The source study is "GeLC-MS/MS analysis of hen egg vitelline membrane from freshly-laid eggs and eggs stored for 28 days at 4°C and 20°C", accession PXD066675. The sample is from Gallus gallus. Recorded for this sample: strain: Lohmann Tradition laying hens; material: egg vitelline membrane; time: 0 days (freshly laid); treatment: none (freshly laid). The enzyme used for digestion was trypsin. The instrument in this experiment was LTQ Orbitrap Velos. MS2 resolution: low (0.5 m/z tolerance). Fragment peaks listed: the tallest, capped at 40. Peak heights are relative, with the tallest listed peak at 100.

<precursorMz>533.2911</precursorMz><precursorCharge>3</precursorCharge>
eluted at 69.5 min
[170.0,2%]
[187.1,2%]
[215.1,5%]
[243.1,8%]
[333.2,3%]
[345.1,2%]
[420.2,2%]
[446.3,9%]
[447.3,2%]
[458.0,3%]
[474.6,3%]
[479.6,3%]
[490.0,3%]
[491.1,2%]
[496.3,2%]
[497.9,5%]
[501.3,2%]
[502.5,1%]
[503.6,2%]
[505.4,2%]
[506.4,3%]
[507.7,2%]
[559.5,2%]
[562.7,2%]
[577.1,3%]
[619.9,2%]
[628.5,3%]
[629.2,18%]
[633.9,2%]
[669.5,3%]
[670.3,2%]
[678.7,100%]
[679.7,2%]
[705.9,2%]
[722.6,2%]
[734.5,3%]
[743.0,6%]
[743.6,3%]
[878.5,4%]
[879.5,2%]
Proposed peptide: LEVN[Deamidated]KYQYLITGR
Confidence in the match: 0.45
Alternatives: LEVNKYQ[Deamidated]YLITGR, probability 0.45
Localization is not certain.
Peak assignments for the first candidate: [(678.7, "y11 2+"), (629.2, "y10 2+"), (446.3, "y4"), (243.1, "b2"), (743.0, "y12 2+"), (333.2, "y3"), (577.1, "b9 2+"), (669.5, "y11-H2O 2+"), (559.5, "y5"), (447.3, "y4 isotope")]